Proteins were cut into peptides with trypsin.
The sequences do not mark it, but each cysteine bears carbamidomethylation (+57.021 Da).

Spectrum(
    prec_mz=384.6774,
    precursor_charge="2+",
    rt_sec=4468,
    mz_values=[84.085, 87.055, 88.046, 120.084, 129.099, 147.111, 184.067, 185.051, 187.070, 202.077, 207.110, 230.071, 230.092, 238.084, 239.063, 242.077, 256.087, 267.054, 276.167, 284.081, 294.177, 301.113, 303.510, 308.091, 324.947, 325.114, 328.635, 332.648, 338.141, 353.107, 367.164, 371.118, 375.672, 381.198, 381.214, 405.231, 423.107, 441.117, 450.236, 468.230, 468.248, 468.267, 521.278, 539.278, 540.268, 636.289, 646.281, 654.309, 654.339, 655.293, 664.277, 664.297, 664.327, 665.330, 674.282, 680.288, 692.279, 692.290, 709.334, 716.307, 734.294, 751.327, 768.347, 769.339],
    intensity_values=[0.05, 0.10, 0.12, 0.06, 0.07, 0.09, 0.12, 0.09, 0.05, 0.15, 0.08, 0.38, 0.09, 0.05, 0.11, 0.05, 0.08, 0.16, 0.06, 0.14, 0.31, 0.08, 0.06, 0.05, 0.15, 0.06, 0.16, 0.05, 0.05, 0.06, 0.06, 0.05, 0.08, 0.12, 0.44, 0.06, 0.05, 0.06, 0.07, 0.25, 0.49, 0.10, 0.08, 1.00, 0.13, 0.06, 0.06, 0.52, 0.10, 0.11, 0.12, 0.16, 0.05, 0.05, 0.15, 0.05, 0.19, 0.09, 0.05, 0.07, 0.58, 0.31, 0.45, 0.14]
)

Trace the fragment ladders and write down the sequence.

From precursor m/z 384.6774 and charge 2+, the neutral mass comes to 767.340 Da.

y ladder, read from the C-terminal end, beginning with water plus a proton (19.018):
y1 147.111: +128.093 = K
y2 294.177: +147.066 = F
y3 381.214: +87.037 = S
y4 468.248: +87.034 = S
y5 539.278: +71.030 = A
y6 654.309: +115.031 = D
The last y ion falls 114.04 short of MH+, which corresponds to N

Answer: the peptide is NDASSFK, with calculated mass 767.345 Da.

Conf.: 0.99
Marked peaks: [(87.055, "a_1"), (120.084, "F immonium"), (147.111, "y_1"), (294.177, "y_2"), (301.113, "b_3"), (371.118, "b_4-NH3"), (375.672, "p-H2O++"), (381.214, "y_3"), (450.236, "y_4-H2O"), (468.248, "y_4"), (521.278, "y_5-H2O"), (539.278, "y_5"), (636.289, "y_6-H2O"), (654.309, "y_6"), (768.347, "p")]